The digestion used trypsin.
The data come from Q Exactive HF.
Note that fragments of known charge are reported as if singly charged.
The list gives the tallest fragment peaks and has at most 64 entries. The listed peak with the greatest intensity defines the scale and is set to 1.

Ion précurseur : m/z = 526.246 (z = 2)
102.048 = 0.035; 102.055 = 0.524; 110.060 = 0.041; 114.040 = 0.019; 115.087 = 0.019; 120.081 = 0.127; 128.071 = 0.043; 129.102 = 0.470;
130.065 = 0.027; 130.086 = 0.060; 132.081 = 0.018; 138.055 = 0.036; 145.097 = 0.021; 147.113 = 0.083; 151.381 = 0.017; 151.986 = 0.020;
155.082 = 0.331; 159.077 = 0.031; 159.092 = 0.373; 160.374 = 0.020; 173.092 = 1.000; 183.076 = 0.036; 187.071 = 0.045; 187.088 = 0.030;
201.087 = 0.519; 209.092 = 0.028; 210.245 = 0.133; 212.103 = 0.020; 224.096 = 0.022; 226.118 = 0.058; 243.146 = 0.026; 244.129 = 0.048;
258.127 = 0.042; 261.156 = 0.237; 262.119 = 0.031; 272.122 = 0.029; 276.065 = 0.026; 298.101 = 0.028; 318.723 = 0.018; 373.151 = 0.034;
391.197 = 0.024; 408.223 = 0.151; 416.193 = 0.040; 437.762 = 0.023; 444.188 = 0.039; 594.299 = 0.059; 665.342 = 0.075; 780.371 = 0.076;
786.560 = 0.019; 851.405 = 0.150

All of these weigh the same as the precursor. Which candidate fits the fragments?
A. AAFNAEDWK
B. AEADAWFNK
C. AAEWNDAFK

It's B: AEADAWFNK.

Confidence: very high
Peak annotations:
  147.113 y1
  261.156 y2
  408.223 y3
  594.299 y4
  665.342 y5
  780.371 y6
  851.405 y7
  201.087 b2
  272.122 b3
  129.102 y1-H2O
  130.086 y1-NH3
  243.146 y2-H2O
  391.197 y3-NH3
  183.076 b2-H2O
  173.092 a2
  244.129 a3
  159.077 internal AD-CO
  187.071 internal AD
  262.119 internal FN
  373.151 internal DAW
  444.188 internal ADAW
  102.055 E immonium
  120.081 F immonium
  159.092 W immonium